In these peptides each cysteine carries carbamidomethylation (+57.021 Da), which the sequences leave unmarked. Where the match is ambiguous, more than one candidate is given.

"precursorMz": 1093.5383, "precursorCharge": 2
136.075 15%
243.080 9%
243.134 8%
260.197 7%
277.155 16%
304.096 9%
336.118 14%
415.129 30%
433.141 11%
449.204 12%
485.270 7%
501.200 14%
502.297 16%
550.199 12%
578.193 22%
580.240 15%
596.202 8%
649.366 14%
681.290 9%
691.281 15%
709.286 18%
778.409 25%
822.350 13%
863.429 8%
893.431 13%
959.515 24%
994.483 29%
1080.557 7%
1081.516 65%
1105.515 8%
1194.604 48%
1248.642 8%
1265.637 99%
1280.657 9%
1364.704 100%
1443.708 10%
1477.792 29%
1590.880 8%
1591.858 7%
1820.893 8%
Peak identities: 260.197: y2, 502.297: y4, 649.366: y5, 778.409: y6, 893.431: y7, 994.483: y8, 1081.516: y9, 1194.604: y10, 1265.637: y11, 1364.704: y12, 1477.792: y13, 1590.880: y14, 433.141: b4, 596.202: b5, 709.286: b6, 485.270: y4-NH3, 243.080: b2-H2O, 415.129: b4-H2O, 578.193: b5-H2O, 691.281: b6-H2O, 681.290: a6, 277.155: int. YL, 304.096: int. MGD, 336.118: int. GDY, 449.204: int. GDYL, 136.075: immonium Y
Candidate peptides:
* EMGDYLIVALSTDEFNQIK - high, 99%
Modifications: none; Elemental formula: C97H152N22O33S; Precursor mass error: +0.3 ppm; Bonds covered: 13 of 18

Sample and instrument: The sample material stems from Staphylococcus aureus. 100 µg protein reduced (DTT), alkylated (iodoacetamide), trypsin digested, C18 cleaned; 500 ng on 50 cm PepMap C18 nanoLC, 155 min gradient; Orbitrap Fusion Lumos DDA, HCD, MS1 120k, MS2 30k. Digestion protease: trypsin. For these measurements the instrument was Orbitrap Fusion Lumos.